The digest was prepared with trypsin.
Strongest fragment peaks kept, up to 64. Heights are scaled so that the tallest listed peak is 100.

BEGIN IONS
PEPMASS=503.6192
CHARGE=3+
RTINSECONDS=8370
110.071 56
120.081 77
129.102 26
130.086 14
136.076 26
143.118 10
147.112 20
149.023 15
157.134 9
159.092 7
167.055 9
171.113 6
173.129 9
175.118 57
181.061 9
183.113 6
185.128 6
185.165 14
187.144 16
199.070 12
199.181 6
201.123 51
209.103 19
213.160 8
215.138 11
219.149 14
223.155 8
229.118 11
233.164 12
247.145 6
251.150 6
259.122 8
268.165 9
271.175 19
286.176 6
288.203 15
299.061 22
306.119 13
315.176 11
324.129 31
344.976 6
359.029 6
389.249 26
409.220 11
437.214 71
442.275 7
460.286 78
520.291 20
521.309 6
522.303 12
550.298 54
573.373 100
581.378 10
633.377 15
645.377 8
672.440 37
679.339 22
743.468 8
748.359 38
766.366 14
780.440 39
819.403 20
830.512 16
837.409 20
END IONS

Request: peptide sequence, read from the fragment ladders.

The precursor is at m/z 503.6192, its charge is 3+, and its neutral mass is 1507.836 Da.

y series read C-terminus first; origin at water plus a proton (19.018):
y1 175.118: +156.100 = R
y2 288.203: +113.085 = L/I
y3 389.249: +101.046 = T
y4 460.286: +71.037 = A
y5 573.373: +113.087 = L/I
y6 672.440: +99.067 = V
y7 743.468: +71.028 = A
y8 830.512: +87.044 = S
Step from the last y ion to MH+: 678.33 = a gap, left open

From a start of one proton (1.007), the b ions read from the N-terminal end:
b2 209.103: +208.096 = maybe A + H; order not shown
b3 324.129: +115.026 = D
b4 437.214: +113.085 = L/I
b5 550.298: +113.084 = L/I
b6 679.339: +129.041 = E
b7 766.366: +87.027 = S
b8 837.409: +71.043 = A

So far the sequence reads <208.096>DLLESAVLATLR, with masses in place of the unread parts. I and L are not distinguished.

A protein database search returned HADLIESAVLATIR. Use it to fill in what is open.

The gap of 208.096 is HA, calculated 208.096.
Calculated mass 1507.836 Da; observed 1507.836 Da.

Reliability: confident
Annotation: Imm-H at 110.07, internal AV-CO at 143.12, internal LA-CO at 157.13, internal AV at 171.11, y1 at 175.12, internal LA at 185.13, internal VL-CO at 185.17, internal TI-CO at 187.14, internal DL-CO at 201.12, b2 at 209.10, internal VL at 213.16, internal TI at 215.14, internal DL at 229.12, internal LAT-H2O at 268.17, y2-NH3 at 271.18, internal LAT at 286.18, y2 at 288.20, b3-H2O at 306.12, b3 at 324.13, y3 at 389.25, a4 at 409.22, b4 at 437.21, y4-H2O at 442.28, y4 at 460.29, a5 at 522.30, b5 at 550.30, y5 at 573.37, y6 at 672.44, b6 at 679.34, y7 at 743.47, b7-H2O at 748.36, b7 at 766.37, b8-H2O at 819.40, y8 at 830.51, b8 at 837.41